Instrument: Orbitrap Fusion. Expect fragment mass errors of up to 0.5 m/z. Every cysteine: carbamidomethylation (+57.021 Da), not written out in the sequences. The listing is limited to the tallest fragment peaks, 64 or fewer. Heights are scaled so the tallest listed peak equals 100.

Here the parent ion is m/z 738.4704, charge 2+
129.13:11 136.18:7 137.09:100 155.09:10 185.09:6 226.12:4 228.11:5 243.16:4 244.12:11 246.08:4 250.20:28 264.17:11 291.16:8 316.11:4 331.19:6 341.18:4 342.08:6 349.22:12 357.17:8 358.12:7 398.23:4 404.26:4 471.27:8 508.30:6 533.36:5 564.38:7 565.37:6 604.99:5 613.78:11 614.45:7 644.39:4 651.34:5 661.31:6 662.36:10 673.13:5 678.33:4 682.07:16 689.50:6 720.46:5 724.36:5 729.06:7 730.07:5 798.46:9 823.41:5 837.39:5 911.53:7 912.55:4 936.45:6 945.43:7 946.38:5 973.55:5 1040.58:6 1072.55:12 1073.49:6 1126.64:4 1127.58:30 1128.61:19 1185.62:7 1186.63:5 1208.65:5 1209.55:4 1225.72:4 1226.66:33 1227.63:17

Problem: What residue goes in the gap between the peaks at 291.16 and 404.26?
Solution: The gap is 113.10, which matches leucine or isoleucine (L/I), residue mass 113.08.

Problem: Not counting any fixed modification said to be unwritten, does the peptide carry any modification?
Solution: Yes, the peptide is modified: a heavy SILAC label on K2, a heavy SILAC label on K7, a heavy SILAC label on K11 and a heavy SILAC label on K12.

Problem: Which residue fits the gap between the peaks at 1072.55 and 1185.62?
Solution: The gap is 113.07, which matches leucine or isoleucine (L/I), residue mass 113.08.

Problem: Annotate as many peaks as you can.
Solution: y1 = 155.09, y2 = 291.16, y3 = 404.26, y4 = 533.36, y5 = 662.36, y6 = 798.46, y7 = 911.53, y8 = 1040.58, y9 = 1127.58, y9 2+ = 564.38, y10 = 1226.66, y10 2+ = 613.78, y11 2+ = 682.07, b2 = 250.20, b3 = 349.22, b6 = 678.33, b9 = 1072.55, b10 = 1185.62, y1-H2O = 137.09, y5-H2O = 644.39, y10-H2O = 1208.65, b3-H2O = 331.19, b6-NH3 = 661.31, y7 iso1 = 912.55, b9 iso1 = 1073.49, y9 iso1 = 1128.61, b10 iso1 = 1186.63, y10-H2O iso1 = 1209.55, y10 iso1 = 1227.63

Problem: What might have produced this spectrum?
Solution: LK[Label:13C(6)15N(2)]VSELK[Label:13C(6)15N(2)]EELK[Label:13C(6)15N(2)]K[Label:13C(6)15N(2)] [very strong]

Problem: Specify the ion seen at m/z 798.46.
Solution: m/z 798.46: y6, the last 6 residues (KEELKK), charge 1+.

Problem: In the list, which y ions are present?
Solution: y1, y2, y3, y4, y5, y6, y7, y8, y9, y10 and y11.